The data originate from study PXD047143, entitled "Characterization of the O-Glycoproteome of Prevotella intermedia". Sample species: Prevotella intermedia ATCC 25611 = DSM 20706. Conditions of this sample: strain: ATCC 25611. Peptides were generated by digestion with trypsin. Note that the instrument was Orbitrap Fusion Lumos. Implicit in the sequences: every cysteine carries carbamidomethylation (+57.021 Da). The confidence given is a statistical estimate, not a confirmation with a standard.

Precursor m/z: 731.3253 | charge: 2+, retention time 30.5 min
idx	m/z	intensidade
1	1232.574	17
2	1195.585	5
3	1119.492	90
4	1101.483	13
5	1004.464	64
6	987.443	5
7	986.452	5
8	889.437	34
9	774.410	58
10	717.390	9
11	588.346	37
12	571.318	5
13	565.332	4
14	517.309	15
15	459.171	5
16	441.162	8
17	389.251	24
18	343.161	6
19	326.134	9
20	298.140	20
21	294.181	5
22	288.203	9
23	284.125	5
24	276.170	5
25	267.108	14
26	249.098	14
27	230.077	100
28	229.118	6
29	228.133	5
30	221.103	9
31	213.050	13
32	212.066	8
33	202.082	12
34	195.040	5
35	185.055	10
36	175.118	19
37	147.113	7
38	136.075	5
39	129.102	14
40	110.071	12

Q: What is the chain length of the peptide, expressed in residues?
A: Residue count: 13.

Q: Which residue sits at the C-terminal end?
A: Arginine (R).

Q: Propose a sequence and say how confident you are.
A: {"DNLDDDGEAQTLR": "99%"}

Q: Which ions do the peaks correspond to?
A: 230.077 (b2), 1119.492 (y10), 1004.464 (y9), 774.410 (y7), 588.346 (y5), 889.437 (y8), 389.251 (y3), 175.118 (y1), 1232.574 (y11), 517.309 (y4), 213.050 (b2-NH3), 1101.483 (y10-H2O), 202.082 (a2), 288.203 (y2), 326.134 (b3-NH3), 717.390 (y6), 212.066 (b2-H2O), 441.162 (b4-NH3), 229.118 (LD internal), 343.161 (b3), 228.133 (NL internal), 986.452 (y9-H2O), 987.443 (y9-NH3), 571.318 (y5-NH3), 459.171 (LDDD internal)

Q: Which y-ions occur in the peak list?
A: y1, y2, y3, y4, y5, y6, y7, y8, y9, y10 and y11.

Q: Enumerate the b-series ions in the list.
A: b2 and b3.

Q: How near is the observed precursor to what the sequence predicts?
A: The error is -1.3 ppm relative to the theoretical m/z of 731.3262.

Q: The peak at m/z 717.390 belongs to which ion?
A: Assignment for m/z 717.390: y6, i.e. the last 6 residues (EAQTLR), charge 1+.